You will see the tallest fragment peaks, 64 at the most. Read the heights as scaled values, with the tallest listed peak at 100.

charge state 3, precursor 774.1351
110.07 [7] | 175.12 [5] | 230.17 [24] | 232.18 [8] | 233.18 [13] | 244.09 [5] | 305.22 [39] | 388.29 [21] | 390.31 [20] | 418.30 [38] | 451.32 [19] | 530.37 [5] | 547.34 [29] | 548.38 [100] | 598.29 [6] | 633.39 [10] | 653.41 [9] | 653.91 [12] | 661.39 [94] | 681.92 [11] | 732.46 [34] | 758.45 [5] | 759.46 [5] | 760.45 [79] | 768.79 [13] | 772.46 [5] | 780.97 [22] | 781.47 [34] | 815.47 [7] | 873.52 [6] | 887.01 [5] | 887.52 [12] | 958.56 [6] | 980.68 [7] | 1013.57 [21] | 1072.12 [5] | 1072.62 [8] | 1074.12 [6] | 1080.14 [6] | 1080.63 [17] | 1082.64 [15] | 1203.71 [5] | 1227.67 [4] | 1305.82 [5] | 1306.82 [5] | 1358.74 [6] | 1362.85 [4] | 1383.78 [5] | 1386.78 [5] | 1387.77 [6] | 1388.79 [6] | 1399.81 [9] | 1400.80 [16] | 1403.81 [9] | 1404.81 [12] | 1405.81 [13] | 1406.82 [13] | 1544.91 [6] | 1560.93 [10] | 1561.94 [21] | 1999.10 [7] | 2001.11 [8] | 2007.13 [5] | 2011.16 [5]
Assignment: [TMTpro]-IENVPTGPNNK[TMTpro]PK[TMTpro]
Estimated confidence: almost certain, 99%
Other candidates: nothing close
Mods: a TMTpro tag on the N-terminus, a TMTpro tag on K11 and a TMTpro tag on K13; Elemental formula: C85[13C]21H177N21[15N]6O29; Theoretical neutral mass: 2319.3732 Da; Mass error: +4.4 ppm; Source protein: Peptidyl-prolyl cis-trans isomerase H (PPIH, O43447); Residues: 154-166; Species: Homo sapiens
Peak labels:
110.07 [7] unknown | 175.12 [5] unknown | 230.17 [24] unknown | 232.18 [8] unknown | 233.18 [13] unknown | 244.09 [5] int EN | 305.22 [39] cleaved tag | 388.29 [21] unknown | 390.31 [20] a1+ | 418.30 [38] b1+ | 451.32 [19] y1+ | 530.37 [5] y2-H2O+ | 547.34 [29] b2+ | 548.38 [100] y2+ | 598.29 [6] unknown | 633.39 [10] a3+ | 653.41 [9] y6++ | 653.91 [12] y6++ M+1 | 661.39 [94] b3+ | 681.92 [11] y7++ | 732.46 [34] a4+ | 758.45 [5] int PNNK[TMTpro] | 759.46 [5] unknown | 760.45 [79] b4+ | 768.79 [13] unknown | 772.46 [5] y9-NH3++ | 780.97 [22] y9++ | 781.47 [34] y9++ M+1 | 815.47 [7] unknown | 873.52 [6] unknown | 887.01 [5] b11++ | 887.52 [12] y11++ | 958.56 [6] b6+ | 980.68 [7] y3+ | 1013.57 [21] unknown | 1072.12 [5] unknown | 1072.62 [8] unknown | 1074.12 [6] unknown | 1080.14 [6] unknown | 1080.63 [17] unknown | 1082.64 [15] unknown | 1203.71 [5] unknown | 1227.67 [4] unknown | 1305.82 [5] y6+ | 1306.82 [5] y6+ M+1 | 1358.74 [6] unknown | 1362.85 [4] y7+ | 1383.78 [5] unknown | 1386.78 [5] unknown | 1387.77 [6] unknown | 1388.79 [6] unknown | 1399.81 [9] unknown | 1400.80 [16] unknown | 1403.81 [9] unknown | 1404.81 [12] unknown | 1405.81 [13] unknown | 1406.82 [13] unknown | 1544.91 [6] unknown | 1560.93 [10] y9+ | 1561.94 [21] unknown | 1999.10 [7] unknown | 2001.11 [8] unknown | 2007.13 [5] unknown | 2011.16 [5] unknown

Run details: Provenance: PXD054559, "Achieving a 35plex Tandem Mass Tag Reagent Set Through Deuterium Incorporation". Species of origin: Homo sapiens. Protease for the digest: trypsin. Which fragmentation method? HCD.